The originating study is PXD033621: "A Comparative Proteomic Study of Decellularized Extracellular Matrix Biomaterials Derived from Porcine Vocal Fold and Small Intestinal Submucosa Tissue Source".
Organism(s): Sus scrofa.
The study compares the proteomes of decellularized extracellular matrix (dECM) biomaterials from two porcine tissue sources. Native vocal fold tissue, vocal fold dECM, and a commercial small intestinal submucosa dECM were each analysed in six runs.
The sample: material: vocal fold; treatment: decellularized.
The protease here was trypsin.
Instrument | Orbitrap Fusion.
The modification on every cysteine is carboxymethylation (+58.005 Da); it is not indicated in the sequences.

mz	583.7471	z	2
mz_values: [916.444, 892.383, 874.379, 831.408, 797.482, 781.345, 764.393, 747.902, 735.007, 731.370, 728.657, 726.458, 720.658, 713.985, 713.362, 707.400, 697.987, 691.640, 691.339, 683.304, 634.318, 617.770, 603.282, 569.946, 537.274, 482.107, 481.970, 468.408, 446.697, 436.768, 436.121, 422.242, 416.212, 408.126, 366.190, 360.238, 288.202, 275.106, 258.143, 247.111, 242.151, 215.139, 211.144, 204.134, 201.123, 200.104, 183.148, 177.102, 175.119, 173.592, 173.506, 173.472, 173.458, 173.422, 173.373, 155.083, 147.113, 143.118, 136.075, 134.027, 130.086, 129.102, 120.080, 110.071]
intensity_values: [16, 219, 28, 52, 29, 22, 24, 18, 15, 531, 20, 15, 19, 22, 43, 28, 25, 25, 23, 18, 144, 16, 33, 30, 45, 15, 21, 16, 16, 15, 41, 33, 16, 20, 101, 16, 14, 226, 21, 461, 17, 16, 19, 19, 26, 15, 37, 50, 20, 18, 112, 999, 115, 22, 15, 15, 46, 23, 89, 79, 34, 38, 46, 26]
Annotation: y1 +K (147.113), y2 +G (204.134), y4 +FA (422.242), y6 +PD (634.318), y7 +P (731.370), y7²⁺ (366.190), y8 +C (892.383), y8²⁺ (446.697), b2 +CL (275.106), b3 +C (436.121), y1-H2O (129.102), y1-NH3 (130.086), y3-NH3 (258.143), y7-H2O (713.362), y8-H2O (874.379), a1 (134.027), a2 (247.111), a3 (408.126), Imm-F (120.080)
Rank 1: CLCPPDFAGK - 99%
Calculated monoisotopic mass: 1165.4784 Da | Neutral mass: 1165.480 Da